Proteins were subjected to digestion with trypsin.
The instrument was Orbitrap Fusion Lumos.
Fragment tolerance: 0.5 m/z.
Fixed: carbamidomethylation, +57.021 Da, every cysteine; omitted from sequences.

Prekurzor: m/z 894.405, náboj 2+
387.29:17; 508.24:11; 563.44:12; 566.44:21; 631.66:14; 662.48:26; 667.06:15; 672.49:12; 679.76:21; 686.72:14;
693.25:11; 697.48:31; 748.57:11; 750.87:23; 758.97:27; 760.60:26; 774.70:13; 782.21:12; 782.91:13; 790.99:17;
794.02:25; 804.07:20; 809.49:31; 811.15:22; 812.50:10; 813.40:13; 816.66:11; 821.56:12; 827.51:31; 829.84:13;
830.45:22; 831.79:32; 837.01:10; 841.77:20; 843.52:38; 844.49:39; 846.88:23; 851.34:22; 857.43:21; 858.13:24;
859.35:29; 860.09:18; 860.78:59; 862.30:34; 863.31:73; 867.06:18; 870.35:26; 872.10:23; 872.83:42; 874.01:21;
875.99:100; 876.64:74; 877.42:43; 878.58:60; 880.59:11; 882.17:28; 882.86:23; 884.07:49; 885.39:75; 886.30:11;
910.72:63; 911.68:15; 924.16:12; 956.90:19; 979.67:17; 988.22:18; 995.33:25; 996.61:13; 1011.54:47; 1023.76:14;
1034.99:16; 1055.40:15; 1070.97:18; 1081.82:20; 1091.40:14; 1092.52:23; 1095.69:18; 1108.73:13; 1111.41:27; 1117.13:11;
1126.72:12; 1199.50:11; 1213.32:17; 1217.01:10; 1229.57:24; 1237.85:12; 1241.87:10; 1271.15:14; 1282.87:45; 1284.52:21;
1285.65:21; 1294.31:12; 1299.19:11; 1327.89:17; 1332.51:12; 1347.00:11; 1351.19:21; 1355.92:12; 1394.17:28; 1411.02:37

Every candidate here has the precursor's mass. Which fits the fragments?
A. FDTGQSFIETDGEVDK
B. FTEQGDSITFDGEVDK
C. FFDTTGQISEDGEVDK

Choose B, FTEQGDSITFDGEVDK.

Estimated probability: 0.98
Explained peaks:
b5	563.44
y6	662.48
b7-NH3	748.57
y7	809.49
b8	878.58
p-H2O^2+	885.39
y8	910.72
y8 isotope	911.68
b9	979.67
y9	1023.76
b10-H2O	1108.73
b10	1126.72
b11	1241.87
y12	1282.87
y13	1411.02